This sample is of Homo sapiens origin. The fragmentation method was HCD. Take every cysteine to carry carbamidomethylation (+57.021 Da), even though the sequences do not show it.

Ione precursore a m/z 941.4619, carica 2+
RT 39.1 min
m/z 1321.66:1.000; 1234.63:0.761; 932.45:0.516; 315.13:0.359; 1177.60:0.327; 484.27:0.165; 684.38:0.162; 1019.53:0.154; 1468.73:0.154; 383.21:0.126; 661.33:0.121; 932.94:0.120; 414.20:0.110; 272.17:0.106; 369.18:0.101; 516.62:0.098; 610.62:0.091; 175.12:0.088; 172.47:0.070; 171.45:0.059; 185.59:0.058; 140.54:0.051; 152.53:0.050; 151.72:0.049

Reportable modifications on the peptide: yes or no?
None to report.

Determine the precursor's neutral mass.
(m/z − 1.00728) × 2 = 1880.909 Da.

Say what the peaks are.
y13 1321.66, y12 1234.63, parent-H2O++ 932.45, int. GGEA 315.13, y11 1177.60, y4 484.27, y6 684.38, y9 1019.53, y14 1468.73, y3 383.21, y13++ 661.33, parent-NH3++ 932.94, b5 414.20, y1 175.12

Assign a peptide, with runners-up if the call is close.
VGGEAFSGGTSTFTVTAHR
ID confidence: very strong, 99%

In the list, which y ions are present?
y1, y3, y4, y6, y9, y11, y12, y13 and y14.

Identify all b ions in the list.
b5.